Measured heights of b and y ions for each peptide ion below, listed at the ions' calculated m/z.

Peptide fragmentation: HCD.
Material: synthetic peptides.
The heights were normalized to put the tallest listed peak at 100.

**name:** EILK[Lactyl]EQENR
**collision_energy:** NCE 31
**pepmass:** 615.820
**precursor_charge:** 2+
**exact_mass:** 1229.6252
      Mass     I(rel)        Ion
   1101.59          1         y8
    988.51         60         y7
    875.42         69         y6
    813.44          1         b6
    675.31        100         y5
    556.33          3         b4
    551.30          1       y8++
    546.26         41         y4
    494.76         17       y7++
    438.21         19       y6++
    418.20         15         y3
    356.22          5         b3
    338.16          1       y5++
    289.16         20         y2
    243.13         42         b2
    175.12         24         y1

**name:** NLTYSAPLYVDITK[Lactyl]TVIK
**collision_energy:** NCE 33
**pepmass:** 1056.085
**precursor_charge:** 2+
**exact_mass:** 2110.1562
      Mass     I(rel)        Ion
   1884.04          3        y16
   1782.99          7        y15
   1619.93         18        y14
   1532.89         13        y13
   1461.86        100        y12
   1364.80          6        y11
   1251.72         28        y10
   1088.66         23         y9
    989.59         25         y8
    874.56         17         y7
    810.47          2      y14++
    761.48         26         y6
    731.43          4      y12++
    660.43         17         y5
    650.31          6         b6
    579.28          3         b5
    492.25          2         b4
    460.31         12         y4
    359.27          3         y3
    329.18         27         b3
    260.20          8         y2
    228.13         54         b2
    147.11          8         y1

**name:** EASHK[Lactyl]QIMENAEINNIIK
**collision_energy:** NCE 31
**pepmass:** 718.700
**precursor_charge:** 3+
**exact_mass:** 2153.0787
      Mass     I(rel)        Ion
   1440.64          4        b12
   1401.74          1        y12
   1311.60          2        b11
   1288.66          5        y11
   1240.56          7        b10
   1157.62         34        y10
   1126.52         15         b9
   1028.57         38         y9
   1004.49          1      b17++
    997.48         24         b8
    914.53         32         y8
    866.44        100         b7
    865.46          1      y14++
    843.49         75         y7
    753.35         89         b6
    720.82          3      b12++
    714.45         72         y6
    701.37         13      y12++
    656.30         28      b11++
    644.83          1      y11++
    625.29         32         b5
    620.78          5      b10++
    601.37         64         y5
    563.76         11       b9++
    514.79          1       y9++
    499.24         11       b8++
    487.32         15         y4
    433.72         28       b7++
    422.25          1       y7++
    377.18         25       b6++
    373.28          4         y3
    357.73          1       y6++
    301.19          2       y5++
    288.12          2         b3
    260.20         27         y2
    201.09         23         b2
    187.14          2       y3++
    147.11         54         y1

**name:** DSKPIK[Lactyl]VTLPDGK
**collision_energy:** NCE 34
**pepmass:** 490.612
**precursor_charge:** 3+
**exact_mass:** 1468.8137
      Mass     I(rel)        Ion
    929.53          3         y8
    741.41         12         b6
    729.41         15         y7
    634.38          2      y11++
    630.35         33         y6
    570.34          2      y10++
    541.30         12         b5
    529.30         17         y5
    471.27          3       b8++
    428.21          3         b4
    416.21        100         y4
    371.21          4       b6++
    331.16          5         b3
    319.16         13         y3
    208.61          3       y4++
    204.13         36         y2
    203.07          5         b2
    147.11         13         y1

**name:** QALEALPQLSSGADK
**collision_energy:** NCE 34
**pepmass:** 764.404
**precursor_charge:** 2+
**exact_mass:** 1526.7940
      Mass     I(rel)        Ion
   1328.71          8        y13
   1215.62         13        y12
   1086.58         18        y11
   1015.54         19        y10
    902.46        100         y9
    805.41          7         y8
    700.38          2      y14++
    677.35         26         y7
    564.26         21         y6
    513.27          8         b5
    508.27          3      y10++
    477.23         12         y5
    451.73          7       y9++
    442.23          7         b4
    390.20          7         y4
    313.19         19         b3
    262.14          3         y2
    200.10         21         b2
    147.11         24         y1